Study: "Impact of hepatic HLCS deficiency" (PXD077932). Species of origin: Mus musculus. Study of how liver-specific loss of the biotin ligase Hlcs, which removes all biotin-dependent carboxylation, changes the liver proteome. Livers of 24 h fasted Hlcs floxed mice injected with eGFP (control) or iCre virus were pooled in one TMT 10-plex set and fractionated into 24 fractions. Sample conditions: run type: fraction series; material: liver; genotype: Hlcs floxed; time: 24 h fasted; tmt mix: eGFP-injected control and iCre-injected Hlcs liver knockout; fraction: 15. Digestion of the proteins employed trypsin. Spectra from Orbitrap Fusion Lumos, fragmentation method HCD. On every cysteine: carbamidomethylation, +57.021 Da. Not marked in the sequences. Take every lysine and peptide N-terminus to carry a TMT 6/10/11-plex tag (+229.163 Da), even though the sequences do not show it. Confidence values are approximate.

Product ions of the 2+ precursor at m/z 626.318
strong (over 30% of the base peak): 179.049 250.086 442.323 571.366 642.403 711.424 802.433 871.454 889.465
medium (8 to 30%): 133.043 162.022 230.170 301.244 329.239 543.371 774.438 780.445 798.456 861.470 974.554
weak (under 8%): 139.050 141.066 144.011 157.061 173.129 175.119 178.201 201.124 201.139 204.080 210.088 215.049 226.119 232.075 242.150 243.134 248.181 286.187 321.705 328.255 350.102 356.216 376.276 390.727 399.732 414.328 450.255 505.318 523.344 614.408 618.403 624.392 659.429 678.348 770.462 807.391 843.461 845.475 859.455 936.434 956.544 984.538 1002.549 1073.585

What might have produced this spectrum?
VLEACSIAC (almost certain)

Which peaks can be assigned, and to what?
  179.049 y1
  250.086 y2
  329.239 b1
  442.323 b2
  571.366 b3
  642.403 b4
  802.433 b5
  889.465 b6
  1002.549 b7
  1073.585 b8
  232.075 y2-H2O
  624.392 b4-H2O
  871.454 b6-H2O
  984.538 b7-H2O
  301.244 a1
  414.328 a2
  543.371 a3
  614.408 a4
  774.438 a5
  861.470 a6
  974.554 a7
  173.129 int. SI-CO
  201.124 int. SI
  243.134 int. LE
  133.043 immonium C(cam)
  230.170 whole tag

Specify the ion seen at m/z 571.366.
m/z 571.366 = b3; the first 3 residues (VLE), charge 1+.

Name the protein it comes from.
Serine hydroxymethyltransferase, cytosolic (Shmt1, P50431), residues 370 to 378.